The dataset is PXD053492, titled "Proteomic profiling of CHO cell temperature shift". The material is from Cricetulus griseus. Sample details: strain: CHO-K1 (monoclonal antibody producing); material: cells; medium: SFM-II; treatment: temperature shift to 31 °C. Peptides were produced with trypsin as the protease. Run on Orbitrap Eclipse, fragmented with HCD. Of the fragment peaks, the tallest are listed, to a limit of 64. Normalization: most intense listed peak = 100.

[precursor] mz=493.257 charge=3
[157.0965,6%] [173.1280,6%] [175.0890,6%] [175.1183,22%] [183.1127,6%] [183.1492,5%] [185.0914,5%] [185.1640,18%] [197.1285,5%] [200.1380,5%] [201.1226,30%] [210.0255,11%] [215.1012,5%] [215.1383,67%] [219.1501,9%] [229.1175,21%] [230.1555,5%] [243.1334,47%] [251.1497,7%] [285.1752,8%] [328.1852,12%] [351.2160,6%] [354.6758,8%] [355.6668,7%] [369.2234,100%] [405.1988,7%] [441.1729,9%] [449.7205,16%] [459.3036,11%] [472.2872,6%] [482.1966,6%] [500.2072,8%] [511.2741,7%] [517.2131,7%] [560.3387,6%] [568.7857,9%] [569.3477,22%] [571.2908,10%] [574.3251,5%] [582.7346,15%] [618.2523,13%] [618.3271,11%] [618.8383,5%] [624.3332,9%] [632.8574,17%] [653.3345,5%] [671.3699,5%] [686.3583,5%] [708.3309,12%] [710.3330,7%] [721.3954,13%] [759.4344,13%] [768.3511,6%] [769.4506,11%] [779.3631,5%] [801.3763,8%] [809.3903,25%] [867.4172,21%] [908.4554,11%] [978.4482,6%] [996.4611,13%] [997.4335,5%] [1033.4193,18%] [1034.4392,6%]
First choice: IEVDLVTHSDPPR, probability 99%
PTMs: none
Elemental formula: C64H104N18O22
Calculated monoisotopic mass: 1476.7573 Da
Cleavages seen: 9 of 12
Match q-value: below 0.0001
Observed mass: 1476.749 Da
Residues the ladder does not order: I1-E2, S9-D10
What each peak is: 175.1183 [y(1)] | 369.2234 [y(3)] | 571.2908 [y(5)] | 708.3309 [y(6)] | 354.6758 [y(6)²⁺] | 809.3903 [y(7)] | 405.1988 [y(7)²⁺] | 908.4554 [y(8)] | 511.2741 [y(9)²⁺] | 568.7857 [y(10)²⁺] | 618.3271 [y(11)²⁺] | 243.1334 [b(2)] | 351.2160 [y(3)-H2O] | 215.1383 [a(2)] | 173.1280 [internal VT-CO] | 183.1127 [internal VT-H2O] | 201.1226 [internal VT] | 215.1012 [internal VD] | 229.1175 [internal EV] | 328.1852 [internal VDL] | 441.1729 [internal THSD]